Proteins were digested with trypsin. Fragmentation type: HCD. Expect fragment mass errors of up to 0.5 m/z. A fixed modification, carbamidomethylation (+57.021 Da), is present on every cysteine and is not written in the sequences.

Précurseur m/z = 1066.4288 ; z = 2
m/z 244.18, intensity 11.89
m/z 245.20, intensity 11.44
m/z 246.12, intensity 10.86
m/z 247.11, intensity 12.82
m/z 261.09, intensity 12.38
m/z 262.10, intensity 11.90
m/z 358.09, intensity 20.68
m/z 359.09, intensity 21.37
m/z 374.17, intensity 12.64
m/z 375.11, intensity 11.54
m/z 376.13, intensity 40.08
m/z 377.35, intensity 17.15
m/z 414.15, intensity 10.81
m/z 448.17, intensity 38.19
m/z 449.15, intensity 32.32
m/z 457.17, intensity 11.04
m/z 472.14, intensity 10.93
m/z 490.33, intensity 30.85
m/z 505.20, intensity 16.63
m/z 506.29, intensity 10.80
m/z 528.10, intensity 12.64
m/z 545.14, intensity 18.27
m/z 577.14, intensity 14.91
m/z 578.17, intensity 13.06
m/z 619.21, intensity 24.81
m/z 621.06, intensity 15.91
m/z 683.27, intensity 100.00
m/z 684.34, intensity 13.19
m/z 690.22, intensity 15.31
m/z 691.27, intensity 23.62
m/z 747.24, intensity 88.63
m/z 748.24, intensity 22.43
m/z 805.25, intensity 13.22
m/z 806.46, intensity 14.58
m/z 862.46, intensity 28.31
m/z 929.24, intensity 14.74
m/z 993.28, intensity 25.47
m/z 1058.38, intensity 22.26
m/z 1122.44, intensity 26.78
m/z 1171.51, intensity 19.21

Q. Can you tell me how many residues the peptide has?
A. Peptide length = 17 residues.

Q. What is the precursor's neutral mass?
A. Subtract 1.00728 from the m/z and multiply the result by 2: 2130.843 Da.

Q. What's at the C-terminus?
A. Arginine, i.e. R.

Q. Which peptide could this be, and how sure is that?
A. MDENMEFLEMDPEM[+15.9949]AQR - secure

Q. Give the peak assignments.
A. y_3 = 374.17 | y_6 = 747.24 | y_7 = 862.46 | y_9 = 1122.44 | b_2 = 247.11 | b_3 = 376.13 | b_4 = 490.33 | b_5 = 621.06 | b_3-H2O = 358.09 | b_4-H2O = 472.14 | y_8 or b_8-NH3 = 993.28 | y_6 isotope = 748.24

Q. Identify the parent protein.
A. Vegetative protein 296 (sufC, P80866), residues 126 to 142.

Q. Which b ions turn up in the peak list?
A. b2, b3, b4 and b5.